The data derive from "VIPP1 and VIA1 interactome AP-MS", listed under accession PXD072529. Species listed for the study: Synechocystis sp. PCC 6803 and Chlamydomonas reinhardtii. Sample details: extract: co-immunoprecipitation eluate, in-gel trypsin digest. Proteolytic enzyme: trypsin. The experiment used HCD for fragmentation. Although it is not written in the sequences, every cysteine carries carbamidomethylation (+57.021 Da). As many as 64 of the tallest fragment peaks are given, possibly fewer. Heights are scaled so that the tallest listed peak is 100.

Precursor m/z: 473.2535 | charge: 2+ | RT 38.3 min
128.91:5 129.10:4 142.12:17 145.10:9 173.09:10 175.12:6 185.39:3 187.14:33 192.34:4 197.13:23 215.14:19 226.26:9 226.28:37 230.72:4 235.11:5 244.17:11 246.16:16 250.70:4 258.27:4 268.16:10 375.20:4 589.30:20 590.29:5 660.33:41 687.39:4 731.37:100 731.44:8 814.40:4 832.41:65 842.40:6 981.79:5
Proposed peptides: {"ITAADVEAR": "firm, 99%"}
Mods: none
Molecular formula: C39H68N12O15
Error: -0.3 ppm
Matched intensity: 73%
Taxon: Chlamydomonas reinhardtii
Precursor neutral mass: 944.492 Da
Order not fixed by the main ion series: D5-V6
Peak assignments: {"y_1": 175.12, "y_2": 246.16, "y_3": 375.20, "y_5": 589.30, "y_6": 660.33, "y_7": 731.37, "y_8": 832.41, "b_2": 215.14, "y_8-H2O": 814.40, "b_2-H2O": 197.13, "b_3-H2O": 268.16, "a_2": 187.14, "internal TA-CO": 145.10, "internal TA": 173.09}